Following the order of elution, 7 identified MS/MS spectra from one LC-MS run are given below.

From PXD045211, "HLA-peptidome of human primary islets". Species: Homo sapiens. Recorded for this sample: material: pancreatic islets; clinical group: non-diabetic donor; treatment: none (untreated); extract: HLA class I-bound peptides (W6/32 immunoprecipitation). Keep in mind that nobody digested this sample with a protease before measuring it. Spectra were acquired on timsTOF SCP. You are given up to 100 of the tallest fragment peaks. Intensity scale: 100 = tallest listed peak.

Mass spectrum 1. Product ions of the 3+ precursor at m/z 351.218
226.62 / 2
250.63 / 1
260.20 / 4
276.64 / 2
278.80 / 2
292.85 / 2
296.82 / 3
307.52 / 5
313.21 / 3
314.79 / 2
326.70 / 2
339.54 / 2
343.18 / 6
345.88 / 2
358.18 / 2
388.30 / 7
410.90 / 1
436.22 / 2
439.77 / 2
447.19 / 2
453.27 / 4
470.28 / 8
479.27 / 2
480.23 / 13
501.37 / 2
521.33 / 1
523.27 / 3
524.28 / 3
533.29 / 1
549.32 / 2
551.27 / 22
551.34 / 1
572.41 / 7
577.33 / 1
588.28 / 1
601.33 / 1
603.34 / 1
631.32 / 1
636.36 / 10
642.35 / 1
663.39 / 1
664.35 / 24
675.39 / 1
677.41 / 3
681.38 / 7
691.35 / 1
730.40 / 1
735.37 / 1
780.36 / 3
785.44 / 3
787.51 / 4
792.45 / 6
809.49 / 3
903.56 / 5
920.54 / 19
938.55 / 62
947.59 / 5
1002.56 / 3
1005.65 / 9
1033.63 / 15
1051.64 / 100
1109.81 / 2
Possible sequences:
  DARHAIKKI (confidence 99%)
Chemical formula: C46H82N16O12
Order not shown by the fragments: D1-R3
Ions assigned:
y2	260.20
b3	343.18
y3	388.30
b4	480.23
y4	501.37
a5	523.27
b5	551.27
y5	572.41
a6	636.36
b6	664.35
b7	792.45
b8	920.54
parent	1051.64

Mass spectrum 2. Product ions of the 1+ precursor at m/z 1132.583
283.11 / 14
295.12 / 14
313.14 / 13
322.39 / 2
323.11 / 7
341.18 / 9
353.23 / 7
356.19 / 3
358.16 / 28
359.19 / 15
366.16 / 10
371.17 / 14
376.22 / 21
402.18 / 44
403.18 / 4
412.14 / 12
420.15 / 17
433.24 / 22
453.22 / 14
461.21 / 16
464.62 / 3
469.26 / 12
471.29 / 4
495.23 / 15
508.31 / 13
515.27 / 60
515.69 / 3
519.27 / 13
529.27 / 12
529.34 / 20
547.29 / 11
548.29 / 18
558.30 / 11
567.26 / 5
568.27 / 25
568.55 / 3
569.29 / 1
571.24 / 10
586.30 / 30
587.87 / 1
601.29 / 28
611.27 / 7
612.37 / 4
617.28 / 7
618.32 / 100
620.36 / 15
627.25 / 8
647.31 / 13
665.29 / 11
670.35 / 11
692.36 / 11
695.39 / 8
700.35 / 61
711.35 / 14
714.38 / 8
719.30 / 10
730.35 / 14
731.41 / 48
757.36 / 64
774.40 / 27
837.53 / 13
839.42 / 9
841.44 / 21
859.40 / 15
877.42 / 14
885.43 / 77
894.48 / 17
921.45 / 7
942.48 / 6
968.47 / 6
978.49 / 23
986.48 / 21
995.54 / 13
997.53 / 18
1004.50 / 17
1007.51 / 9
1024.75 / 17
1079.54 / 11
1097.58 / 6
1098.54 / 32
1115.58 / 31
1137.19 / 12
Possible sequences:
  HTYLANGQTK (confidence 99%)
Chemical formula: C49H77N15O16
Order not shown by the fragments: none
Ions assigned:
internal-LANG	356.19
internal-ANGQ	371.17
y3	376.22
b3	402.18
b3 isotope	403.18
y4	433.24
b4	515.27
y5-18	529.27
y5	547.29
a5	558.30
b5	586.30
y6-17	601.29
y6	618.32
b6	700.35
y7-17	714.38
y7	731.41
b7	757.36
b8	885.43
y8	894.48
b9-18	968.47
y9-17	978.49
b9	986.48
y9	995.54

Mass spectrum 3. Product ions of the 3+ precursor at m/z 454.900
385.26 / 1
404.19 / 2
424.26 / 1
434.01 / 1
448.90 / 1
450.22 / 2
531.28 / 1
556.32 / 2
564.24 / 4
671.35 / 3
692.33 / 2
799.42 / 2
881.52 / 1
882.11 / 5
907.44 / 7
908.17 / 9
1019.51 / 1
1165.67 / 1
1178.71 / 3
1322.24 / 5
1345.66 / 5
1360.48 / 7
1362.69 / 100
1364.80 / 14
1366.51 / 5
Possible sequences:
  REYDKDGNLRP (confidence 90%)
Chemical formula: C57H91N19O20
Order not shown by the fragments: R1-D4, G7-N8, L9-P11
Ions assigned:
y3	385.26
b6^2+	404.19
parent-18^3+	448.90
y5	556.32
b4	564.24
y6	671.35
b5	692.33
y7	799.42
parent	1362.69

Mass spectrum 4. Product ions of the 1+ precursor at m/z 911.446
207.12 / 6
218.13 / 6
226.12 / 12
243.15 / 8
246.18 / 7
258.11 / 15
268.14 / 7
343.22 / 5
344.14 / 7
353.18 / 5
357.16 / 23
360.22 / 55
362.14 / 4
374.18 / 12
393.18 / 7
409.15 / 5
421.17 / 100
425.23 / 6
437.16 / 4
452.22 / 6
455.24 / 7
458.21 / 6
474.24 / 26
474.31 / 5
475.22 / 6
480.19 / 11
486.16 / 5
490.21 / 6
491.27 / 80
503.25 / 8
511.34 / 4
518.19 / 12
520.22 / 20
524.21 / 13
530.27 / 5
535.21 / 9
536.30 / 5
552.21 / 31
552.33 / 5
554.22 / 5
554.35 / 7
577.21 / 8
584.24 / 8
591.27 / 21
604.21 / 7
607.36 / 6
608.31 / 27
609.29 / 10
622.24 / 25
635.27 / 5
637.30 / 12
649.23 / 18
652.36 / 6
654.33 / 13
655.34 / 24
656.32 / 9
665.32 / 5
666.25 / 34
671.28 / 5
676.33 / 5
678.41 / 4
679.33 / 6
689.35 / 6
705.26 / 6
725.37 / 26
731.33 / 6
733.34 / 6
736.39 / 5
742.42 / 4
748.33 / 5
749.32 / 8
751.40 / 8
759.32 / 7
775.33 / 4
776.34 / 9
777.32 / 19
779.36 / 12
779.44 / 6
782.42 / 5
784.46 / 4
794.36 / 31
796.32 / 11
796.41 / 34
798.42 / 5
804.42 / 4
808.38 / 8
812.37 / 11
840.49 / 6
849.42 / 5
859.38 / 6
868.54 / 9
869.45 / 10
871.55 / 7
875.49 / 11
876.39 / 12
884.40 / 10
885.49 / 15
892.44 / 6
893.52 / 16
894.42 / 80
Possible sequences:
  DAAYMNKV (confidence 99%)
Chemical formula: C39H62N10O13S
Order not shown by the fragments: none
Ions assigned:
internal-NK	243.15
y2	246.18
b3	258.11
y3	360.22
internal-MNK	374.18
a4	393.18
internal-YMN	409.15
b4	421.17
y4-17	474.24
internal-AYMN	480.19
y4	491.27
a5	524.21
b5	552.21
y5-17	637.30
b6-17	649.23
y5	654.33
b6	666.25
y6	725.37
b7-18	776.34
b7-17	777.32
b7	794.36
y7	796.41
parent-17	894.42

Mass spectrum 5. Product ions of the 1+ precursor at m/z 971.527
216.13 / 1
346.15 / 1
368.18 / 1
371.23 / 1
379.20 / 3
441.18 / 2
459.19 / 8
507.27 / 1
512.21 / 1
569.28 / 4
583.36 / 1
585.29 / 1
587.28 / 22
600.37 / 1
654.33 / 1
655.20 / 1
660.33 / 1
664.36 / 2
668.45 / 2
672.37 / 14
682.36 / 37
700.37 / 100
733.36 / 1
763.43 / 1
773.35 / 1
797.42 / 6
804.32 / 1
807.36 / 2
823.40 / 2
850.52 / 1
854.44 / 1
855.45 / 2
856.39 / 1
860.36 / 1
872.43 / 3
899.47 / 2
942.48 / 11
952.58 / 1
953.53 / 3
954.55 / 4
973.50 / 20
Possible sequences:
  [Gln->pyro-Glu]-QPYSKLPGV (confidence 99%)
Chemical formula: C46H70N10O13
Order not shown by the fragments: Q1-P2
Ions assigned:
internal-SK	216.13
internal-YSK	379.20
b4-18	441.18
b4	459.19
b5-18	569.28
b5	587.28
y6	600.37
a6	672.37
b6-18	682.36
b6	700.37
y7	763.43
b7	797.42
b8	854.44
parent-18	953.53

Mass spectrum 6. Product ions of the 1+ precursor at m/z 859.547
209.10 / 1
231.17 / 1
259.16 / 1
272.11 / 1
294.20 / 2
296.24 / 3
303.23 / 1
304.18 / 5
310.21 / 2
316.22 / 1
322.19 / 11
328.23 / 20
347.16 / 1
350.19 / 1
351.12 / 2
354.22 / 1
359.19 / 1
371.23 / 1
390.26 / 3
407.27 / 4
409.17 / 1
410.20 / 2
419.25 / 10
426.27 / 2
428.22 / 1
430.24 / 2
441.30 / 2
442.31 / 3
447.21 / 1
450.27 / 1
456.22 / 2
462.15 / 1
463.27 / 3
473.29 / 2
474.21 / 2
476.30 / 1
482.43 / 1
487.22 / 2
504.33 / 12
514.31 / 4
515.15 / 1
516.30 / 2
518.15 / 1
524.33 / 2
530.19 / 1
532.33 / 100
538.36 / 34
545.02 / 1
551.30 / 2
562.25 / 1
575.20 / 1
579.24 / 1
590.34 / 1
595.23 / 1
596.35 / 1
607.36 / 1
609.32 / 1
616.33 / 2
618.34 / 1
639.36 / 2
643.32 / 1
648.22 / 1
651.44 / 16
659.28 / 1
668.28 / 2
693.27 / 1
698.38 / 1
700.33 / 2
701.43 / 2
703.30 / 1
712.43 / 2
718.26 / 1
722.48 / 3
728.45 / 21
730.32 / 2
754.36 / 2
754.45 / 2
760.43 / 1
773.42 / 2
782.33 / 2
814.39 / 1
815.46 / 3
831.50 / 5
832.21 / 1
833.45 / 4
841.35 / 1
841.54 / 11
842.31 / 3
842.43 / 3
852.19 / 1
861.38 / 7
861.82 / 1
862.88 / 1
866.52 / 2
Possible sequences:
  HALPIPVI (confidence 99%)
Chemical formula: C42H70N10O9
Order not shown by the fragments: none
Ions assigned:
b2	209.10
y2	231.17
y3-18	310.21
b3	322.19
y3	328.23
internal-PIPV	407.27
b4	419.25
y4	441.30
a5	504.33
b5-18	514.31
b5	532.33
y5	538.36
y6	651.44
y7	722.48
b7	728.45
parent-18	841.54

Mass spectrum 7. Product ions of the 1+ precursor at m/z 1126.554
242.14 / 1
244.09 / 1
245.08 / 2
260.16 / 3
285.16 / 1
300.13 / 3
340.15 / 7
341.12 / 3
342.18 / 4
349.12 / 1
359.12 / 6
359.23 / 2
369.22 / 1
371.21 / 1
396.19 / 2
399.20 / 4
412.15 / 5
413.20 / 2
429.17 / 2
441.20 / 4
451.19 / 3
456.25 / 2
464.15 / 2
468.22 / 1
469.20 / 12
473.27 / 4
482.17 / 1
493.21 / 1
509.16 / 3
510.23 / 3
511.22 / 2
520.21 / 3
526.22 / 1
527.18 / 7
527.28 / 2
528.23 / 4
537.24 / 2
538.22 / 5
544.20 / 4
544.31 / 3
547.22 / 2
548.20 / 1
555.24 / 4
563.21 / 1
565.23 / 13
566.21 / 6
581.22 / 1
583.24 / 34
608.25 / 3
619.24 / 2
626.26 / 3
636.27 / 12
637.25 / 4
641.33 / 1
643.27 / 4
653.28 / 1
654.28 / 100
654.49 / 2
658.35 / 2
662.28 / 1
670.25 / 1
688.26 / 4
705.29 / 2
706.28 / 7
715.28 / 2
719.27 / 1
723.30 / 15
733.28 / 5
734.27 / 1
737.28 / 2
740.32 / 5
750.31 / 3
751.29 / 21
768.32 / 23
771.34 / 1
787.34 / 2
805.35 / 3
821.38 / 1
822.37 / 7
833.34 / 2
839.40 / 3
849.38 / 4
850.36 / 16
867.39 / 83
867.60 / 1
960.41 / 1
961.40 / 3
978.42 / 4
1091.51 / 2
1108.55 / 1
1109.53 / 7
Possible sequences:
  [Gln->pyro-Glu]-QLDENANVQL (confidence 99%)
Chemical formula: C47H75N13O19
Order not shown by the fragments: Q1-D3, Q9-L10
Ions assigned:
internal-EN	244.09
y2	260.16
internal-ANV	285.16
internal-NAN	300.13
b3	340.15
internal-NVQ	342.18
internal-DEN	359.12
y3	359.23
internal-NANV	399.20
internal-ENAN	429.17
a4	441.20
b4	469.20
y4	473.27
y5	544.31
a5	555.24
b5-18	565.23
b5-17	566.21
b5	583.24
b6-18	636.27
b6-17	637.25
y6-17	641.33
b6	654.28
y6	658.35
a7	740.32
b7-18	750.31
b7-17	751.29
b7	768.32
a8	839.40
b8-18	849.38
b8-17	850.36
b8	867.39
b9-17	978.42